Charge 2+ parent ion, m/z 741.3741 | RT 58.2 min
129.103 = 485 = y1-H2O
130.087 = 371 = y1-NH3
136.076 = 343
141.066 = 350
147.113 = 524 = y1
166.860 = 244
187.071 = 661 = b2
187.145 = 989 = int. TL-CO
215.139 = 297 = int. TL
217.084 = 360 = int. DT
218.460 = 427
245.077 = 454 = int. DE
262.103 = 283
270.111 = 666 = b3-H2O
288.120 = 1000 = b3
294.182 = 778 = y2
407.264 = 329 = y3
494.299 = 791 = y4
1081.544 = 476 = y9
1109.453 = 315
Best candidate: ADTLTDEEISLFK [very high]
Molecular formula: C65H104N14O25 | Mass error: +2.7 ppm | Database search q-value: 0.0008 | Observed mass: 1480.734 Da

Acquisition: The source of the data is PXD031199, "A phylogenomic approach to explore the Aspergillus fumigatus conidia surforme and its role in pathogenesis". The sample: material: conidial surface peptides (trypsin shaving); medium: potato dextrose agar. For digestion, trypsin was used. The measurements were made on Q Exactive HF.